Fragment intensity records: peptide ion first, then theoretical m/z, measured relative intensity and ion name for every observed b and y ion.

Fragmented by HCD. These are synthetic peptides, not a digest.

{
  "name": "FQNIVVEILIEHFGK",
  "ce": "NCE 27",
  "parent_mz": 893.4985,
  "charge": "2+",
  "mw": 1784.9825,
  "msms": [[147.113, 40, "y1"], [204.134, 40, "y2"], [276.134, 619, "b2"], [351.203, 160, "y3"], [390.177, 679, "b3"], [488.262, 330, "y4"], [503.261, 599, "b4"], [602.330, 320, "b5"], [617.304, 210, "y5"], [701.398, 70, "b6"], [730.388, 330, "y6"], [755.935, 280, "y13(2+)"], [819.964, 60, "y14(2+)"], [820.446, 70, "b14(2+)"], [843.472, 380, "y7"], [943.525, 70, "b8"], [956.556, 280, "y8"], [1056.609, 50, "b9"], [1085.599, 609, "y9"], [1184.667, 979, "y10"], [1283.736, 999, "y11"], [1396.820, 80, "y12"], [1510.863, 260, "y13"]]
}

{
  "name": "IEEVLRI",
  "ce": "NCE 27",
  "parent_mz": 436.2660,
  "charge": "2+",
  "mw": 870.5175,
  "msms": [[132.102, 110, "y1"], [243.134, 350, "b2"], [288.203, 70, "y2"], [372.177, 60, "b3"], [401.287, 120, "y3"], [500.355, 200, "y4"], [629.398, 999, "y5"], [740.430, 110, "b6"], [758.441, 739, "y6"]]
}

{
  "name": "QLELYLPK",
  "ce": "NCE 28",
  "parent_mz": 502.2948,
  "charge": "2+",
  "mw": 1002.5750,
  "msms": [[147.113, 80, "y1"], [242.150, 80, "b2"], [244.166, 999, "y2"], [317.202, 20, "y5(2+)"], [357.250, 390, "y3"], [371.193, 30, "b3"], [438.265, 20, "y7(2+)"], [484.277, 30, "b4"], [520.313, 360, "y4"], [633.397, 310, "y5"], [647.340, 20, "b5"], [762.440, 450, "y6"], [875.524, 60, "y7"]]
}

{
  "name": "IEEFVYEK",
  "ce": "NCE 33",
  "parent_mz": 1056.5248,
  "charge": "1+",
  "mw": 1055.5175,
  "msms": [[147.113, 260, "y1"], [243.134, 559, "b2"], [276.155, 200, "y2"], [372.177, 999, "b3"], [439.219, 909, "y3"], [519.245, 529, "b4"], [538.287, 330, "y4"], [618.313, 270, "b5"], [685.356, 250, "y5"], [814.398, 230, "y6"], [943.441, 70, "y7"]]
}

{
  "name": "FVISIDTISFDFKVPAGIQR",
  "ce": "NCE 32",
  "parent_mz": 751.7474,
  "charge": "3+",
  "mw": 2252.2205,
  "msms": [[175.119, 110, "y1"], [247.144, 779, "b2"], [303.178, 20, "y2"], [321.190, 20, "y6(2+)"], [360.228, 70, "b3"], [447.260, 30, "b4"], [473.283, 50, "y4"], [544.320, 20, "y5"], [565.819, 20, "y10(2+)"], [639.354, 70, "y11(2+)"], [641.373, 999, "y6"], [682.870, 140, "y12(2+)"], [739.412, 100, "y13(2+)"], [740.441, 310, "y7"], [789.936, 190, "y14(2+)"], [847.449, 320, "y15(2+)"], [868.536, 140, "y8"], [903.991, 240, "y16(2+)"], [947.507, 579, "y17(2+)"], [1004.049, 500, "y18(2+)"], [1015.605, 210, "y9"], [1130.632, 130, "y10"], [1277.700, 90, "y11"], [1364.732, 200, "y12"]]
}